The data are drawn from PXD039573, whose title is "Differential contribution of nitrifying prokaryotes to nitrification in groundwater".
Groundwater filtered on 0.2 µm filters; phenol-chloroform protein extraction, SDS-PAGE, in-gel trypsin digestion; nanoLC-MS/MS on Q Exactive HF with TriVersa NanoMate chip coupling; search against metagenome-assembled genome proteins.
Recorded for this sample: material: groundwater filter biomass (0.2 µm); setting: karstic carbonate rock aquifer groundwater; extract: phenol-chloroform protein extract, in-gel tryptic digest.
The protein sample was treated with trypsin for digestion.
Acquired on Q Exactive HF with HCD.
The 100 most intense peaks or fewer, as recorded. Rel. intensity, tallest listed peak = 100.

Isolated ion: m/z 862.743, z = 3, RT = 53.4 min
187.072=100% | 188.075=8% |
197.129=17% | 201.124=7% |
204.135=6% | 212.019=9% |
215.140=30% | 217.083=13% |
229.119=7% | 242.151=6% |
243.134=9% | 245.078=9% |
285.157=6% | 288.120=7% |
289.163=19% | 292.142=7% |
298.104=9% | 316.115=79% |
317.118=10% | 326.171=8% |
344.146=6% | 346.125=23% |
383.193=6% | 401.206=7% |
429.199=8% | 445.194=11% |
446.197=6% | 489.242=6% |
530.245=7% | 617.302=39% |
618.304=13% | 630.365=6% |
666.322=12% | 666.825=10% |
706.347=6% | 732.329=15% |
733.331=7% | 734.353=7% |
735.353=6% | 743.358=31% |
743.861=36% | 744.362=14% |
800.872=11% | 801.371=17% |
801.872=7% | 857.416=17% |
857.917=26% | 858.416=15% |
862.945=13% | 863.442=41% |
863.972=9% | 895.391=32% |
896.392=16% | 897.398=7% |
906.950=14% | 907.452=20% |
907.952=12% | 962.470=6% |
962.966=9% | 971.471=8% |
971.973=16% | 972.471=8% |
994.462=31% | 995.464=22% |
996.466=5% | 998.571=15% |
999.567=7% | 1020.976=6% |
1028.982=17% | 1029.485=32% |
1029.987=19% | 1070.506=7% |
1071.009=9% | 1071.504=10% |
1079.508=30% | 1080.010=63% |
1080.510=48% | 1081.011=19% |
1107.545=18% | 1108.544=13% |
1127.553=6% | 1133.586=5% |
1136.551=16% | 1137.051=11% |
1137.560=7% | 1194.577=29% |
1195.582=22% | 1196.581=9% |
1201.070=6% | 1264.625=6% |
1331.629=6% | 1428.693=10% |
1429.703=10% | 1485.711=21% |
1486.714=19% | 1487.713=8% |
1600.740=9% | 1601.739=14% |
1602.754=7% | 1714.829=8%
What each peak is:
| m/z | ion |
|---|---|
| 289.163 | y2 +NR |
| 489.242 | y4 +AE |
| 617.302 | y5 +Q |
| 732.329 | y6 +D |
| 895.391 | y7 +Y |
| 994.462 | y8 +V |
| 1107.545 | y9 +I |
| 1194.577 | y10 +S |
| 1331.629 | y11 +H |
| 666.322 | y11²⁺ |
| 1428.693 | y12 +P |
| 1485.711 | y13 +G |
| 743.358 | y13²⁺ |
| 1600.740 | y14 +D |
| 800.872 | y14²⁺ |
| 857.416 | y15²⁺ +I |
| 906.950 | y16²⁺ +V |
| 971.471 | y17²⁺ +E |
| 1028.982 | y18²⁺ +D |
| 1079.508 | y19²⁺ +T |
| 187.072 | b2 +GE |
| 316.115 | b3 +E |
| 429.199 | b4 +I |
| 530.245 | b5 +T |
| 734.353 | y13-H2O²⁺ |
| 962.470 | y17-H2O²⁺ |
| 962.966 | y17-NH3²⁺ |
| 1070.506 | y19-H2O²⁺ |
| 298.104 | b3-H2O |
| 288.120 | a3 |
| 401.206 | a4 |
| 197.129 | int IT-H2O |
| 201.124 | int SI |
| 215.140 | int IT |
| 217.083 | int TD |
| 229.119 | int EV |
| 243.134 | int EI |
| 245.078 | int DE |
| 292.142 | int GPH |
| 344.146 | int DEV |
| 346.125 | int TDE |
| 383.193 | int IDGP |
| 445.194 | int TDEV |
| 188.075 | b2 isotope |
| 317.118 | b3 isotope |
| 446.197 | int TDEV isotope |
| 618.304 | y5 isotope |
| 666.825 | y11²⁺ isotope |
| 733.331 | y6 isotope |
| 743.861 | y13²⁺ isotope |
| 744.362 | y13²⁺ 2nd isotope |
| 801.371 | y14²⁺ isotope |
| 801.872 | y14²⁺ 2nd isotope |
| 857.917 | y15²⁺ isotope |
| 858.416 | y15²⁺ 2nd isotope |
| 896.392 | y7 isotope |
| 897.398 | y7 2nd isotope |
| 907.452 | y16²⁺ isotope |
| 907.952 | y16²⁺ 2nd isotope |
| 971.973 | y17²⁺ isotope |
| 972.471 | y17²⁺ 2nd isotope |
| 995.464 | y8 isotope |
| 996.466 | y8 2nd isotope |
| 1029.485 | y18²⁺ isotope |
| 1029.987 | y18²⁺ 2nd isotope |
| 1071.009 | y19-H2O²⁺ isotope |
| 1071.504 | y19-H2O²⁺ 2nd isotope |
| 1080.010 | y19²⁺ isotope |
| 1080.510 | y19²⁺ 2nd isotope |
| 1081.011 | y19²⁺ 3rd isotope |
| 1108.544 | y9 isotope |
| 1195.582 | y10 isotope |
| 1196.581 | y10 2nd isotope |
| 1429.703 | y12 isotope |
| 1486.714 | y13 isotope |
| 1487.713 | y13 2nd isotope |
| 1601.739 | y14 isotope |
| 1602.754 | y14 2nd isotope |
Candidate sequences: {"GEEITDEVIDGPHSIVYDQAENR": "firm, 99%"}
Molecular formula: C109H168N30O43
Matched intensity: 87%
Cleavages seen: 19 of 22
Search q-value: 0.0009
Neutral mass: 2585.207 Da